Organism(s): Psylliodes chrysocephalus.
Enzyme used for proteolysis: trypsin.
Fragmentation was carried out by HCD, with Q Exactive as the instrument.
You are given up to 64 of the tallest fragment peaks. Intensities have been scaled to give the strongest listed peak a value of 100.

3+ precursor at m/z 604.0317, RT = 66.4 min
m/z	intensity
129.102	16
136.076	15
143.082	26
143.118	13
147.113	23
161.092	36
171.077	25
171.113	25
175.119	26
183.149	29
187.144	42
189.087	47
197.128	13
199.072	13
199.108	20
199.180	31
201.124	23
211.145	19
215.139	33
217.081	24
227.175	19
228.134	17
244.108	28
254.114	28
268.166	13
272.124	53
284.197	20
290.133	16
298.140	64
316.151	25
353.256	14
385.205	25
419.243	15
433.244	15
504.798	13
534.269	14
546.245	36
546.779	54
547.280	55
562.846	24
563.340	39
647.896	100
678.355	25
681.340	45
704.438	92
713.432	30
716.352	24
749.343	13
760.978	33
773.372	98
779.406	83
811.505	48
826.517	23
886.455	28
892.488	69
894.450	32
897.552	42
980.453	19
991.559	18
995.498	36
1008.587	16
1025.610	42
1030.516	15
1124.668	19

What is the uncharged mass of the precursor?
The m/z less the proton mass (1.00728), all multiplied by 3, is 1809.073 Da.

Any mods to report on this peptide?
No, none to report.

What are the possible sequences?
#1 STTLLGLVQALSTHLKK - 99%

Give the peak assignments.
y1: 147.11
y6: 713.43
y7: 826.52
y8: 897.55
y9: 1025.61
y10++: 562.85
y12++: 647.90
y13++: 704.44
y14++: 760.98
y15++: 811.51
b2: 189.09
b3: 290.13
y1-H2O: 129.10
y9-NH3: 1008.59
y9-NH3++: 504.80
b2-H2O: 171.08
b3-H2O: 272.12
b4-H2O: 385.21
a2: 161.09
int(LLG): 284.20